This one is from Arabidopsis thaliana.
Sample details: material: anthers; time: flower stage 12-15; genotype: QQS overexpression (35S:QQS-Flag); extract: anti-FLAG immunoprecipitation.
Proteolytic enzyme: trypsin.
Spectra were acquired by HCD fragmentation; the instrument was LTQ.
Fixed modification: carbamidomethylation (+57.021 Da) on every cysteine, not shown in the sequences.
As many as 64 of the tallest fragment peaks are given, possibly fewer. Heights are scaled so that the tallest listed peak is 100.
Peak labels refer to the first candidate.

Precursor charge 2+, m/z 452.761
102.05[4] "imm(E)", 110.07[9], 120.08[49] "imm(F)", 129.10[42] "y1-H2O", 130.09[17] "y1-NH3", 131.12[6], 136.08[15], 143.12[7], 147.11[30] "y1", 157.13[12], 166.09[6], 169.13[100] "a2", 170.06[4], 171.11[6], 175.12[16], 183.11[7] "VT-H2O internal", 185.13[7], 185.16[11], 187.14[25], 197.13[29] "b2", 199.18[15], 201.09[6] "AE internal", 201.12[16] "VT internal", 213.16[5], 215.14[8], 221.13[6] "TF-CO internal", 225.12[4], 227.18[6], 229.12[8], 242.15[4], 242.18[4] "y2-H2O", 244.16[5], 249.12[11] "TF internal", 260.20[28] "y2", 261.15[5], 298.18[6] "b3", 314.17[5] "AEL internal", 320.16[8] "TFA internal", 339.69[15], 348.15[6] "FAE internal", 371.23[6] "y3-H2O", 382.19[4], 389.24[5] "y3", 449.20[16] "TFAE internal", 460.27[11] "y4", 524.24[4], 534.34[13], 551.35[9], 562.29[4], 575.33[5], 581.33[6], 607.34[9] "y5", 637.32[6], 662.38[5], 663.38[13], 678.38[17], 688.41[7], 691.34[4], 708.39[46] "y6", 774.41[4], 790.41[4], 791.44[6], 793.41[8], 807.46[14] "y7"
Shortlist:
1. PVTFAELK [very strong, 99%]
Bonds covered: 7 of 7
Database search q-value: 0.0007
Taxon: Arabidopsis thaliana
Neutral mass: 903.507 Da
Termini: one end was not made by the enzyme
Residues the ladder does not order: none